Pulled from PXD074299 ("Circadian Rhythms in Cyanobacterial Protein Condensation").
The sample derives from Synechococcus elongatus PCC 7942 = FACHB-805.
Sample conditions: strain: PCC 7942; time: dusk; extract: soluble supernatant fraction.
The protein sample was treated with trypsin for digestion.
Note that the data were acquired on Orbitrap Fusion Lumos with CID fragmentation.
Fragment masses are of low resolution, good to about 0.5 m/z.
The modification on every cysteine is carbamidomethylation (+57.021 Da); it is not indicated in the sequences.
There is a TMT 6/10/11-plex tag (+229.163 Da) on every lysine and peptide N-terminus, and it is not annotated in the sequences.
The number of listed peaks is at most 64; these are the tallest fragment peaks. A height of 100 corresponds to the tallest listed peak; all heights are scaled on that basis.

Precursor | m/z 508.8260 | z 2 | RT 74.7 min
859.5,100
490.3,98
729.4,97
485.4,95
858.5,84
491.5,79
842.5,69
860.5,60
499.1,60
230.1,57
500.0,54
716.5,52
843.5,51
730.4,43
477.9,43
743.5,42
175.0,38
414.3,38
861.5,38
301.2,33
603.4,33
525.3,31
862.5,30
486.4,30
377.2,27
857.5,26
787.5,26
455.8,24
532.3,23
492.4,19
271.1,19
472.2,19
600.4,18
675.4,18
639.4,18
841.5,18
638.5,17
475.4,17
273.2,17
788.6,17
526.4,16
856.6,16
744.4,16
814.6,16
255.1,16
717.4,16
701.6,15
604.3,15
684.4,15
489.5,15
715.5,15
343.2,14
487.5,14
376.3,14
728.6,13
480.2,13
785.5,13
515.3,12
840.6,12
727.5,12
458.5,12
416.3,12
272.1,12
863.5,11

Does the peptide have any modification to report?
The answer is no.

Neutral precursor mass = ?
Computed: 1015.637 Da. Method: (m/z − 1.00728) × 2.

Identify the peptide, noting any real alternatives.
#1 AIAPFLR	0.98

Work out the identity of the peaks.
175.0 y1, 532.3 y4, 603.4 y5, 716.5 y6, 301.2 b1, 414.3 b2, 485.4 b3, 729.4 b5, 842.5 b6, 271.1 y2-NH3, 515.3 y4-NH3, 273.2 a1, 814.6 a6, 486.4 b3+i, 604.3 y5+i, 717.4 y6+i, 730.4 b5+i

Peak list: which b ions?
b1, b2, b3, b5 and b6.

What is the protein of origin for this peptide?
UPF0182 protein Synpcc7942_1783 (Synpcc7942_1783, Q31MA6), residues 627 to 633.